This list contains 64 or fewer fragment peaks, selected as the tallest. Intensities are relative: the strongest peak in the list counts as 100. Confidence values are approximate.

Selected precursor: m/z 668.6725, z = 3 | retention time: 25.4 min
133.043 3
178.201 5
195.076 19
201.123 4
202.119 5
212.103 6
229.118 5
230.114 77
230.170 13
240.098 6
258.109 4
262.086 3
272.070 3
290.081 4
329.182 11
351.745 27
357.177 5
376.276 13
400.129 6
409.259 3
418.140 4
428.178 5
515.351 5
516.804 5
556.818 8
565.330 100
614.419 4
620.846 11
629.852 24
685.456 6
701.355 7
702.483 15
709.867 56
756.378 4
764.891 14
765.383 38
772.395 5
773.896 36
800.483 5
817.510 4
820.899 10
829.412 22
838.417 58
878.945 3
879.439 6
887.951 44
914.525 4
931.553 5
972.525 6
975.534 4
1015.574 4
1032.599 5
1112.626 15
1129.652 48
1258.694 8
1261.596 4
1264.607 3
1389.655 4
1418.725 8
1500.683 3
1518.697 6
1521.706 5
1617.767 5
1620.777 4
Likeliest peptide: TQVEQC[Carbamidomethyl]EPTNDAVRK[TMT6plex]
Certainty: very high, 99%
Modified residues: carbamidomethylation on C6 and a TMT 6/10/11-plex tag on K15 | Chemical formula: C79[13C]4H139N24[15N]O30S | Backbone bonds with an ion: 11 of 14 | From protein: Glycogen [starch] synthase, liver (Gys2, Q8VCB3) | Position in protein: 76-90 | Protein's organism: Mus musculus | Measured neutral mass: 2002.996 Da | Order not shown by the fragments: T1-Q2, A12-R14
Labelled peaks: 133.043 is immonium C(cam); 201.123 is internal-VE-CO; 202.119 is a2; 212.103 is b2-H2O; 229.118 is internal-VE; 230.114 is b2; 230.170 is whole tag; 240.098 is internal-EQ-H2O; 258.109 is internal-EQ; 262.086 is internal-C[Carbamidomethyl]E-CO; 272.070 is internal-C[Carbamidomethyl]E-H2O; 290.081 is internal-C[Carbamidomethyl]E; 329.182 is b3; 351.745 is y4++; 357.177 is internal-QVE; 376.276 is y1; 400.129 is internal-EQC[Carbamidomethyl]-H2O; 409.259 is y5++; 418.140 is internal-EQC[Carbamidomethyl]; 428.178 is internal-PTND; 515.351 is y2-NH3; 516.804 is y7++; 556.818 is y8-NH3++; 565.330 is y8++; 614.419 is y3-NH3; 620.846 is y9-H2O++; 629.852 is y9++; 685.456 is y4-NH3; 701.355 is y10-NH3++; 702.483 is y4; 709.867 is y10++; 764.891 is y11-H2O++; 765.383 is y11-NH3++; 773.896 is y11++; 800.483 is y5-NH3; 817.510 is y5; 829.412 is y12-H2O++; 838.417 is y12++; 878.945 is y13-H2O++; 879.439 is y13-NH3++; 887.951 is y13++; 914.525 is y6-NH3; 931.553 is y6; 1015.574 is y7-NH3; 1032.599 is y7; 1112.626 is y8-NH3; 1129.652 is y8; 1258.694 is y9; 1418.725 is y10

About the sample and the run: The sample analysed here came from Mus musculus. Proteins were subjected to digestion with trypsin. Peptides were fragmented with HCD and the spectra were recorded on Orbitrap Fusion Lumos.